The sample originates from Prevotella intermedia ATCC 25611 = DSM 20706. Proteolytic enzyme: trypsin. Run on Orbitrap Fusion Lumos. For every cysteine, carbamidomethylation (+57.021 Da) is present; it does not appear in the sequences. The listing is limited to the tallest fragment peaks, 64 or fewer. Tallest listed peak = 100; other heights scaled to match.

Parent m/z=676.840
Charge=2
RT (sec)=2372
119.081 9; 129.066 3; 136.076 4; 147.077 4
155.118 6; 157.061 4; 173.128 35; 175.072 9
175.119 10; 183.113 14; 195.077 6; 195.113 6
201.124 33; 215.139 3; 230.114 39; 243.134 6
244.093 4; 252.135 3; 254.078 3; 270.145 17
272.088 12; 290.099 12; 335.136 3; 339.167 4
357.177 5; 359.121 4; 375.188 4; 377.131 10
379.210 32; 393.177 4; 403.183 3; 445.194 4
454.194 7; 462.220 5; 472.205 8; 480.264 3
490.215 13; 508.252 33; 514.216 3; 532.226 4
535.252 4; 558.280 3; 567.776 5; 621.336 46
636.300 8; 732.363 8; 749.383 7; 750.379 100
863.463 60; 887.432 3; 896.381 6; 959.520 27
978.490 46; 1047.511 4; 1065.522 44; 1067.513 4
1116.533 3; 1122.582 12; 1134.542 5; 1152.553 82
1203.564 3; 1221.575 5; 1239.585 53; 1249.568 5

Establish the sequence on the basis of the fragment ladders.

For the precursor at m/z 676.840 in charge state 2+, the neutral mass is 1351.665 Da.

Stepping through the y ions from the C-terminus, beginning from water plus a proton (19.018):
y1 175.119: +156.101 = R
y3 379.210: +204.091 = maybe F + G; order not shown
y4 508.252: +129.042 = E
y5 621.336: +113.084 = L/I
y6 750.379: +129.043 = E
y7 863.463: +113.084 = L/I
y8 978.490: +115.027 = D
y9 1065.522: +87.032 = S
y10 1152.553: +87.031 = S
y11 1239.585: +87.032 = S
End of the y ladder to MH+: 113.09 = L/I

In the b series, reading runs from the N-terminus and begins at a proton (1.007):
b2 201.124: +200.117 = maybe L/I + S, or T + V; order not shown
b4 375.188: +174.064 = maybe S + S
b5 490.215: +115.027 = D

These singly charged ions give only part of the sequence: LSSSDLELE{204.091}R. Mass does not tell L from I, so L stands for either.

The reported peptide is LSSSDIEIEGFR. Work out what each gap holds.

204.091 Da is GF, whose residues add up to 204.090.
Its calculated mass is 1351.662 Da, and the precursor gives 1351.665.

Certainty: 99%
Ion assignments: 750.379 -> y(6) | 1152.553 -> y(10) | 863.463 -> y(7) | 1239.585 -> y(11) | 978.490 -> y(8) | 621.336 -> y(5) | 1065.522 -> y(9) | 173.128 -> a(2) | 201.124 -> b(2) | 508.252 -> y(4) | 379.210 -> y(3) | 270.145 -> b(3)-H2O | 183.113 -> b(2)-H2O | 490.215 -> b(5) | 290.099 -> internal-SSD | 272.088 -> internal-SSD-H2O | 377.131 -> internal-SSSD | 175.119 -> y(1) | 175.072 -> internal-SS | 472.205 -> b(5)-H2O | 732.363 -> y(6)-H2O | 243.134 -> internal-IE | 357.177 -> b(4)-H2O | 1134.542 -> y(10)-H2O | 1221.575 -> y(11)-H2O | 567.776 -> y(10)-H2O^2+ | 462.220 -> a(5) | 157.061 -> internal-SS-H2O | 147.077 -> internal-SS-CO | 375.188 -> b(4) | 1047.511 -> y(9)-H2O | 445.194 -> internal-SDIE | 215.139 -> internal-IE-CO | 403.183 -> internal-SSDI